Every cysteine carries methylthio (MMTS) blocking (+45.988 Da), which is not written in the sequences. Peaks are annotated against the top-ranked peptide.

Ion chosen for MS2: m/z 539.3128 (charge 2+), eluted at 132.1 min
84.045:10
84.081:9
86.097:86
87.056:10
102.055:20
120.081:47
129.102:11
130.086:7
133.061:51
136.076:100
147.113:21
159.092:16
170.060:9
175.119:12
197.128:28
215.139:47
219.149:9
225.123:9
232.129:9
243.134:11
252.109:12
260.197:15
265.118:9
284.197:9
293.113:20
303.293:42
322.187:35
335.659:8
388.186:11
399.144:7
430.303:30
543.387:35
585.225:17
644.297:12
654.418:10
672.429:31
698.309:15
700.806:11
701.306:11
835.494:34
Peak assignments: imm E-H2O = 84.05, imm K-NH3 = 84.08, imm L/I = 86.10, a1 = 102.06, y1-H2O = 129.10, y1-NH3 = 130.09, imm Y = 136.08, y1 = 147.11, a2 = 215.14, b2-H2O = 225.12, b2 = 243.13, y2 = 260.20, int. YE-CO = 265.12, int. LGL = 284.20, int. YE = 293.11, b3-H2O = 388.19, y4 = 430.30, y5 = 543.39, y6-H2O = 654.42, y6 = 672.43, y7 = 835.49
Shortlist:
- ELYELGLLK - very strong, 99%
Monoisotopic mass: 1076.6118 Da
Explained intensity: 60%
Bond coverage: 6 of 8
Taxon: Mus musculus
Measured neutral mass: 1076.611 Da
Stretches of unproven order: E1-L2, G6-L7

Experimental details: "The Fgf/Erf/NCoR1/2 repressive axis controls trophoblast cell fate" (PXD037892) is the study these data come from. Sample organism: Mus musculus. Recorded for this sample: strain: TSGFP trophoblast stem cell line; material: trophoblast stem cells; genotype: Tbl1x-3xFlag overexpression; treatment: PD0325901; dose: 3 µM; extract: anti-FLAG co-immunoprecipitation of nuclear extract, on-bead digest; method: Q Exactive HF. Proteolysis: trypsin. Peptide fragmentation: HCD.